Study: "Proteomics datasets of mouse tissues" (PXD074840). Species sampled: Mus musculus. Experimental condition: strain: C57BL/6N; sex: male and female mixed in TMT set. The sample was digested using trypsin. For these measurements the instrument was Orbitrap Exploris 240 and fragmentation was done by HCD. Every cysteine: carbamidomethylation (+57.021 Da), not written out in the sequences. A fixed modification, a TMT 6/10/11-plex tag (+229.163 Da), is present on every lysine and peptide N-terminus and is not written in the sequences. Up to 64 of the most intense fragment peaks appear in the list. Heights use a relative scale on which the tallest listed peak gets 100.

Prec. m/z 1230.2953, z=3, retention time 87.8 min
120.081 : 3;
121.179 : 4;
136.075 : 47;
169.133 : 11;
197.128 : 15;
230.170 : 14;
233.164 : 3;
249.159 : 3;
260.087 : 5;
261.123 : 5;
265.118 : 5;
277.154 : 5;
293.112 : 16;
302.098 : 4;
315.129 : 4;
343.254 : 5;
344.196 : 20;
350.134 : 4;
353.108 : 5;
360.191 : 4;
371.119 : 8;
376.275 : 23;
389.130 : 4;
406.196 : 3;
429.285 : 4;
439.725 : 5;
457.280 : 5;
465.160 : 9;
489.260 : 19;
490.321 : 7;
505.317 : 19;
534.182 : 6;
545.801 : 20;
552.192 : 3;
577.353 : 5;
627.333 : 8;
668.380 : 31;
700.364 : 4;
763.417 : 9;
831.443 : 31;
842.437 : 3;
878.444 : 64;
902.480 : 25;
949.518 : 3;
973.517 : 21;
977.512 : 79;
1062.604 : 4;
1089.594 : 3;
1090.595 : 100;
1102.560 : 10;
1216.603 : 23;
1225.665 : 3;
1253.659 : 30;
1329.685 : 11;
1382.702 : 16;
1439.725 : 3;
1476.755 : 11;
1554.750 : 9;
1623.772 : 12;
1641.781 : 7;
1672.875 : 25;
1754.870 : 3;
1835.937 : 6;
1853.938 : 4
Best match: LFSGEDVLYEGDSIVYPVFINEAAYYEK (very strong, 99%)
Elemental formula: C168[13C]8H256N32[15N]2O52; Monoisotopic mass: 3687.8642 Da; Error: -0.0 ppm; Intensity explained: 90%; Bond coverage: 25 of 27; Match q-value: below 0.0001; Protein: N-acyl-aromatic-L-amino acid amidohydrolase (carboxylate-forming) (Acy3, Q91XE4); Residues: 263-290; Organism: Mus musculus; Order not shown by the fragments: G4-E5, P17-V18
Peak annotations:
| m/z | ion |
|---|---|
| 376.28 | y1 |
| 505.32 | y2 |
| 668.38 | y3 |
| 831.44 | y4 |
| 902.48 | y5 |
| 973.52 | y6 |
| 1102.56 | y7 |
| 1216.60 | y8 |
| 1329.69 | y9 |
| 1476.76 | y10 |
| 1672.88 | y12 |
| 1835.94 | y13 |
| 343.25 | b1 |
| 490.32 | b2 |
| 577.35 | b3 |
| 763.42 | b5 |
| 878.44 | b6 |
| 977.51 | b7 |
| 1090.60 | b8 |
| 1253.66 | b9 |
| 1382.70 | b10 |
| 1439.73 | b11 |
| 1554.75 | b12 |
| 1641.78 | b13 |
| 1754.87 | b14 |
| 1853.94 | b15 |
| 1623.77 | b13-H2O |
| 949.52 | a7 |
| 1062.60 | a8 |
| 1225.67 | a9 |
| 169.13 | internal PV-CO |
| 197.13 | internal PV |
| 249.16 | internal LY-CO |
| 260.09 | internal GDS |
| 261.12 | internal YP |
| 265.12 | internal YE-CO |
| 277.15 | internal LY |
| 293.11 | internal YE |
| 302.10 | internal GED |
| 315.13 | internal NEA |
| 344.20 | internal PVF |
| 350.13 | internal YEG |
| 360.19 | internal VYP |
| 389.13 | internal SGED |
| 406.20 | internal LYE |
| 457.28 | internal PVFI |
| 465.16 | internal YEGD |
| 700.36 | internal PVFINE |
| 120.08 | Imm-F |
| 136.08 | Imm-Y |
| 230.17 | intact tag |